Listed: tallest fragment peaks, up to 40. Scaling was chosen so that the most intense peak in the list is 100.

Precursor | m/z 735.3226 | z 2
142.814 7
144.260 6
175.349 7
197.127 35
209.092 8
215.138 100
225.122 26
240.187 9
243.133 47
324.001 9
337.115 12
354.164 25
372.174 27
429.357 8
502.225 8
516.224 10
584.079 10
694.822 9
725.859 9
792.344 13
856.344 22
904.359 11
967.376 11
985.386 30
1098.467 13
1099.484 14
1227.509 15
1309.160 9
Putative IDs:
* EIELEDKFENM(ox)G: 90%
Precursor error: -5.8 ppm; Bond coverage: 5 of 11; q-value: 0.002; Observed mass: 1468.631 Da
Labelled peaks:
- a2, 215.14
- b2-H2O, 225.12
- b2, 243.13
- y3, 337.12
- b3-H2O, 354.16
- b3, 372.17
- y7-CH4SO, 792.34
- y7, 856.34
- y8-H2O, 967.38
- y8, 985.39
- y9, 1098.47
- y10, 1227.51

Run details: Proteins were cut into peptides with trypsin. How were the spectra acquired? On Orbitrap Fusion Lumos, using HCD.